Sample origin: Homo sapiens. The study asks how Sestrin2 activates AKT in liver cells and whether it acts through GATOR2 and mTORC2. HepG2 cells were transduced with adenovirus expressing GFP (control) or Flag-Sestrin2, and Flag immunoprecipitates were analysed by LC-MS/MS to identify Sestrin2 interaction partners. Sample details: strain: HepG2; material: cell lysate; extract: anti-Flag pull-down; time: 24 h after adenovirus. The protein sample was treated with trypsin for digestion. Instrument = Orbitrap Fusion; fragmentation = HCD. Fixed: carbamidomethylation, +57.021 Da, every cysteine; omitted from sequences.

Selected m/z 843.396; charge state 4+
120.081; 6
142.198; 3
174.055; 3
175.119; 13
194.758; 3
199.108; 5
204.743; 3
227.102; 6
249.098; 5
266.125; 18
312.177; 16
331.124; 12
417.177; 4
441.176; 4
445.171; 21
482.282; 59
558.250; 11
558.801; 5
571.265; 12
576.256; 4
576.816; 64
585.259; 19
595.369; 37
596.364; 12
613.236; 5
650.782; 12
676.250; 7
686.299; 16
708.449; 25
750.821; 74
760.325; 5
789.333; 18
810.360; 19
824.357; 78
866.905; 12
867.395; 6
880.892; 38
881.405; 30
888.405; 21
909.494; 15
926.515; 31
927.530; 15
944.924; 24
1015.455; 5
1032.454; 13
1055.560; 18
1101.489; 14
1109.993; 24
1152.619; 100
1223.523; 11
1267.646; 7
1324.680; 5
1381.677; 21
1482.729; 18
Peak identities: 120.08 F immonium, 175.12 y1, 199.11 int. PE-CO, 227.10 int. PE, 249.10 b2-NH3, 266.13 b2, 312.18 y2, 331.12 int. TGGD, 445.17 int. PEW[Dioxidation], 482.28 y4, 576.26 b10-H2O²⁺, 576.82 y9²⁺, 585.26 b10²⁺, 595.37 y5, 650.78 b11²⁺, 676.25 b5, 686.30 b12²⁺, 708.45 y6, 750.82 b13²⁺, 789.33 b6, 824.36 b14²⁺, 880.89 b15²⁺, 888.41 b7, 909.49 y7-NH3, 926.52 y7, 944.92 b16²⁺, 1015.46 b18-NH3²⁺, 1032.45 b9, 1055.56 y8, 1109.99 b20²⁺, 1152.62 y9, 1267.65 y10, 1324.68 y11, 1381.68 y12, 1482.73 y13
Candidate peptides:
1. HQCSYLVGSHMAEFLQTGGDPEW[Dioxidation]LLGLHR, probable, 90%
Mods: dioxidation on W23
Explained intensity: 83%
Bond coverage: 23 of 28
Measured neutral mass: 3369.555 Da